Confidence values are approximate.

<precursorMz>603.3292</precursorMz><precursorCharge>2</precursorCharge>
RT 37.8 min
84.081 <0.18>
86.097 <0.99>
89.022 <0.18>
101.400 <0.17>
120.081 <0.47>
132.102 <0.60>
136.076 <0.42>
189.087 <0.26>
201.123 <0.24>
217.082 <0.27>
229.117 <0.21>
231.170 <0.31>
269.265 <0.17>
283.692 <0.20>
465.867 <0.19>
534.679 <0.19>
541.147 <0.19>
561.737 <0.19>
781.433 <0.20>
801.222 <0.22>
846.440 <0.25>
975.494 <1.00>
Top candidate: SEFQRVVEVL
Match confidence: strong
Mods: none
Calculated mass: 1204.6452 Da
Precursor error: -1.1 ppm
Backbone bonds with an ion: 4 of 9
Protein match: ER degradation-enhancing alpha-mannosidase-like protein 2 (EDEM2, Q9BV94)
Order not shown by the fragments: S1-E2, F3-V7
Assigned peaks: immonium L/I (86.10) | immonium F (120.08) | y1 (132.10) | a2 (189.09) | int VE-CO (201.12) | b2 (217.08) | int VE (229.12) | y2 (231.17) | b7 (846.44) | b8 (975.49)

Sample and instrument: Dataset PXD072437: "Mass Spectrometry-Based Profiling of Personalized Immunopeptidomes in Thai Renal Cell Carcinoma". The sample is from Homo sapiens. Experimental condition: material: kidney tumour tissue; clinical group: renal cell carcinoma; extract: HLA class I immunopeptides (W6/32 immunoprecipitation); fraction: 6. Prep note: protease digestion skipped. Data acquired on Q Exactive HF.